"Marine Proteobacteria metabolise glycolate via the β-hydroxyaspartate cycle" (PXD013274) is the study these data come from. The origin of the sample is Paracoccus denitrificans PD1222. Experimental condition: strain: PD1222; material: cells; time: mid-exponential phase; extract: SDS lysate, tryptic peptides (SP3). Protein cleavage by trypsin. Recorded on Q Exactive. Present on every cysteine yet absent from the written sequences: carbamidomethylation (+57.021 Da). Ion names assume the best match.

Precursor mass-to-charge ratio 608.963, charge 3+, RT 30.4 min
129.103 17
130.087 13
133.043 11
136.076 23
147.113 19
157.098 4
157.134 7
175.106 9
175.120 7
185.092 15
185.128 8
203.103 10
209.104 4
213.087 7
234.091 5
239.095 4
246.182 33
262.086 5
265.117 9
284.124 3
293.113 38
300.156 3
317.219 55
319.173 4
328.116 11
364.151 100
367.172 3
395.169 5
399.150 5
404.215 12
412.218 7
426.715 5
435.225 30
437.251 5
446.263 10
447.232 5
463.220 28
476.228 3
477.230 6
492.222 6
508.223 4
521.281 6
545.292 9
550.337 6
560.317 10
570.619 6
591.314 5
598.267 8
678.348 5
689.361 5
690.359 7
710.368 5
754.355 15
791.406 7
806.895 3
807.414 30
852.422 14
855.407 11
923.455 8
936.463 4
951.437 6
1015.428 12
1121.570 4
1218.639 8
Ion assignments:
133.043 → C(cam) immonium
136.076 → Y immonium
175.120 → y1
185.092 → a2
213.087 → b2
328.116 → b3
399.150 → b4
404.215 → y6++
437.251 → y3
550.337 → y4
570.619 → y15+++
678.348 → y11++
710.368 → y5
806.895 → y14++
807.414 → y6
936.463 → y7
1121.570 → y9
1218.639 → y10
Leading candidate: DPDAAHPGKEPCLVYR (prob. 99%)
Share of listed intensity explained: 22%
Backbone bonds with an ion: 13 of 15
Protein: GCN5-related N-acetyltransferase (Pden_3879, A1B8V1)
Location: 154-169
Species: Paracoccus denitrificans
Neutral mass: 1823.867 Da